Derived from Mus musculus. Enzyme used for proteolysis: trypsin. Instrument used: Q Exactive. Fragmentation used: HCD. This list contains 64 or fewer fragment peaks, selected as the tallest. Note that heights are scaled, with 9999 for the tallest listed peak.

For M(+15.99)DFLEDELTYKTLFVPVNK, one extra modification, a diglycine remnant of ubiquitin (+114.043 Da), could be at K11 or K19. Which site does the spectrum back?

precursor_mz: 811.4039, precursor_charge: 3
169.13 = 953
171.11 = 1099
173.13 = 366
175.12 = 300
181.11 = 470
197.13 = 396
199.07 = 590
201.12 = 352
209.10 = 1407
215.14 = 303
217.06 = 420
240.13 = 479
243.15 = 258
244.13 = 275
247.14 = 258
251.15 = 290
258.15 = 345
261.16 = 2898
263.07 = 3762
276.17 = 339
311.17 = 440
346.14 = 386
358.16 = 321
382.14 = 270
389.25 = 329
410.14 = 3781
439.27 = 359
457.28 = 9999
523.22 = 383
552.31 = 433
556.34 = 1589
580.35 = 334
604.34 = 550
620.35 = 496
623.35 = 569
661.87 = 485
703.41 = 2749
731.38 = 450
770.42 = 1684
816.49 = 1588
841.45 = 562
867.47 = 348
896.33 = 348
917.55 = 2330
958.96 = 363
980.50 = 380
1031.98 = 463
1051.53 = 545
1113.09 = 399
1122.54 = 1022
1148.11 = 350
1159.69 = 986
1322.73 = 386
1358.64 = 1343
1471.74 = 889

K11 carries the modification: M(+15.99)DFLEDELTYK(+114.04)TLFVPVNK. Take y4 at 457.28, y6 at 703.41 and y8 at 917.55: this evidence fits K11 and not K19.

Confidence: confident
Annotation:
169.13,int. VP-CO
197.13,int. VP
199.07,b2-CH4SO
215.14,int. LT
243.15,y2-H2O
244.13,y2-NH3
247.14,int. FV
261.16,y2
263.07,b2
311.17,int. PVN
346.14,b3-CH4SO
358.16,int. LED
382.14,a3
410.14,b3
439.27,y4-H2O
457.28,y4
523.22,b4
556.34,y5
580.35,y9^2
604.34,int. K(+114.04)TLF
661.87,y10^2
703.41,y6
816.49,y7
896.33,b7
917.55,y8
1159.69,y9
1322.73,y10